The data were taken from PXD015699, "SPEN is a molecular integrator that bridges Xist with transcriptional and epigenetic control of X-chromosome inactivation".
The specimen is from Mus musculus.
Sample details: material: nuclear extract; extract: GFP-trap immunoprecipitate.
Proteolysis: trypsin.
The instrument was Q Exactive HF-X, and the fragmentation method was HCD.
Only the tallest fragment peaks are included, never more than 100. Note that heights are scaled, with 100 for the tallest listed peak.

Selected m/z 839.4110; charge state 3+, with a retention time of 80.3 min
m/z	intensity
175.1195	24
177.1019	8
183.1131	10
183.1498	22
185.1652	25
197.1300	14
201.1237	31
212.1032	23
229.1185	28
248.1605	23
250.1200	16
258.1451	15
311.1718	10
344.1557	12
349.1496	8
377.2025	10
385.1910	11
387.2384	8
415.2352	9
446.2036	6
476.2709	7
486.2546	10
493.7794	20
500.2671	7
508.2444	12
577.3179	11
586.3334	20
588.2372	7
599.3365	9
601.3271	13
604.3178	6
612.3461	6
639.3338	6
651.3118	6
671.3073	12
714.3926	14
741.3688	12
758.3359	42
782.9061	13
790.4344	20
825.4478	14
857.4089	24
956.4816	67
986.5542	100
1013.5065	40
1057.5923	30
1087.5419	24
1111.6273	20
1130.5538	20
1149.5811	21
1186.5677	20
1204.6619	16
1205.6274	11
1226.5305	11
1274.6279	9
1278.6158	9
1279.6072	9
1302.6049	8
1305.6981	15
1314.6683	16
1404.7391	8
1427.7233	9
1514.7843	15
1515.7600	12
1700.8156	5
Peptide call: AANSFNPNWSLKDTLVSYMETK, 0.99
Modified residues: none
Precursor error: +2.3 ppm
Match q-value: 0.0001
Measured neutral mass: 2515.211 Da
Order not shown by the fragments: A1-N3, P7-W9, S10-L11, D13-L15, T21-K22
Peak labels:
ion	m/z
y2	248.16
b4	344.16
internal NSF	349.15
y3	377.20
internal SFNP	446.20
y4	508.24
b6-NH3	588.24
y5	671.31
y6	758.34
y7	857.41
y16²⁺	956.48
y17²⁺	1013.51
y19²⁺	1130.55
y10	1186.57
y11	1314.67
y13	1514.78